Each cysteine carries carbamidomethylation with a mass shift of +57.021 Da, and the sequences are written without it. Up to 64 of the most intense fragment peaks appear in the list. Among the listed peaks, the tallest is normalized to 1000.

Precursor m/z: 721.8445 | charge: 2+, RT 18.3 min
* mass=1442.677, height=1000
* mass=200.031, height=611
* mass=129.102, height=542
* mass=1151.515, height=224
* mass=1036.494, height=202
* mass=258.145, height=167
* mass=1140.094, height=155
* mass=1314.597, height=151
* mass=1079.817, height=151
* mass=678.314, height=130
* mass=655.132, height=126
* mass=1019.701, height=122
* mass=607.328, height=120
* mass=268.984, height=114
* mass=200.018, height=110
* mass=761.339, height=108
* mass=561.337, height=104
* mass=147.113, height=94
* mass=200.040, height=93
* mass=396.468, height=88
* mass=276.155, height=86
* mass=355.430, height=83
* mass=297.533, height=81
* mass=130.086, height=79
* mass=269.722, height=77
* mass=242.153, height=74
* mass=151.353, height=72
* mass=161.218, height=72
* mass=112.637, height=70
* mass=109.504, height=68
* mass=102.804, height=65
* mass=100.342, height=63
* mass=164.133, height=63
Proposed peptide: KYDETKCEIEK
Confidence in the match: high, 99%
Modifications: only the fixed ones; Elemental formula: C61H99N15O23S; Error: -1.0 ppm; Cleavages seen: 6 of 10; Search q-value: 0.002; Source protein: Lipoprotein (FUT82_09020, A0A0B7GX95); Precursor neutral mass: 1441.674 Da; Order not fixed by the main ion series: E4-K6, C7-I9
Assignments:
y1-18 129.102
y1-17 130.086
y1 147.113
y2-18 258.145
y2 276.155
y5 678.314
y8 1036.494
y9 1151.515
y10 1314.597
p 1442.677

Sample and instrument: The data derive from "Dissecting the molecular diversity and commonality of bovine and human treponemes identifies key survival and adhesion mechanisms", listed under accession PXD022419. Sample details: organism: Treponema phagedenis; material: cell pellet. Proteolysis: trypsin. Spectrometer: Q Exactive.